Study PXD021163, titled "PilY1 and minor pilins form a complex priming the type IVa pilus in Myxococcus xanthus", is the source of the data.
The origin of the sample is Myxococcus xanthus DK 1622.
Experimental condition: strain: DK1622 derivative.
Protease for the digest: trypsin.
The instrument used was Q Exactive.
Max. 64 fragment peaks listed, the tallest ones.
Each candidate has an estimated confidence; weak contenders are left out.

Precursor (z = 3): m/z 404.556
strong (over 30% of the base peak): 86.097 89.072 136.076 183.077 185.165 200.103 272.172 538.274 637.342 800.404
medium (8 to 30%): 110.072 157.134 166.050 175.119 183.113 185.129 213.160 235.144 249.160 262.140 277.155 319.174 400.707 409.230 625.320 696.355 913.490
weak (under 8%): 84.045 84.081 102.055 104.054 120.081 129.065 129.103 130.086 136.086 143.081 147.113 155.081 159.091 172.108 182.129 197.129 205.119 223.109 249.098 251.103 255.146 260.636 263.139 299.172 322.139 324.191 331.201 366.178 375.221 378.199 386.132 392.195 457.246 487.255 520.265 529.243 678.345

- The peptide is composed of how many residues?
  The peptide is 10 residues long.

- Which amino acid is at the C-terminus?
  R, arginine.

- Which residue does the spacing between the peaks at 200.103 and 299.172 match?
  Gap of 99.069 observed, consistent with residue mass 99.068 for valine (V).

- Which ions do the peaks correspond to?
  175.119: y1, 272.172: y2, 409.230: y3, 205.119: y3 2+, 538.274: y4, 637.342: y5, 319.174: y5 2+, 800.404: y6, 400.707: y6 2+, 913.490: y7, 457.246: y7 2+, 200.103: b2, 299.172: b3, 255.146: y2-NH3, 520.265: y4-H2O, 260.636: y4-H2O 2+, 392.195: y6-NH3 2+, 183.077: b2-NH3, 172.108: a2, 185.165: VL-CO internal, 213.160: VL internal, 235.144: YV-CO internal, 249.160: LY-CO internal, 263.139: YV internal, 277.155: LY internal, 366.178: VEH internal, 529.243: YVEH internal, 84.045: Imm-E-H2O, 86.097: Imm-L/I, 102.055: Imm-E, 110.072: Imm-H, 136.076: Imm-Y

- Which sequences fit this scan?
  AQVLYVEHPR - 99%

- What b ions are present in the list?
  b2 and b3.